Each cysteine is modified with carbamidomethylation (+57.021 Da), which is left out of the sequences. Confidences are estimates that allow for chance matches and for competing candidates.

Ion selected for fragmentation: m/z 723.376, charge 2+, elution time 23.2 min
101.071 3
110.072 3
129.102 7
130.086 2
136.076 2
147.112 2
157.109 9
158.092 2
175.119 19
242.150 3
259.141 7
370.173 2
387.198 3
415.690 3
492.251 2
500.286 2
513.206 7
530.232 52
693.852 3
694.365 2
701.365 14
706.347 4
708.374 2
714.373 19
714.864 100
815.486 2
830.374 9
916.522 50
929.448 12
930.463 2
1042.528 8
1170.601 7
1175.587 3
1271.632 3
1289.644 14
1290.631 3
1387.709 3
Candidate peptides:
1) RNSGDTQAVLQTR, 0.99
Modified residues: none; Theoretical neutral mass: 1444.7383 Da; Share of listed intensity explained: 83%; Backbone bonds with an ion: 6 of 12; From protein: TonB-dependent receptor (F7D13_11040, A0ABX6EM50); Protein positions: 129-141; Precursor neutral mass: 1444.737 Da; Order taken from the database: N2-D5, T6-A8, Q11-T12
Fragment matches: 101.071 = imm. Q; 157.109 = y1-H2O; 158.092 = y1-NH3; 175.119 = y1; 242.150 = internal-LQ; 259.141 = y2-NH3; 387.198 = y3-NH3; 415.690 = b8(2+); 500.286 = y4-NH3; 513.206 = b5-NH3; 530.232 = b5; 714.373 = precursor-H2O(2+); 714.864 = precursor-NH3(2+); 830.374 = b8; 916.522 = y8; 929.448 = b9; 1042.528 = b10; 1271.632 = b12; 1289.644 = y12

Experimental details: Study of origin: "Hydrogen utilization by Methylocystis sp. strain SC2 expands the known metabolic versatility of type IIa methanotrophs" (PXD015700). Derived from Methylocystis hydrogenophila. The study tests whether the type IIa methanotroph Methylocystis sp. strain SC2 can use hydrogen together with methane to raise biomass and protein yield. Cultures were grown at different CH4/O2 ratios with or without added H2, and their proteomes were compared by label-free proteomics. Recorded for this sample: strain: SC2; material: cells. Proteolysis was carried out with trypsin. Recorded on Q Exactive.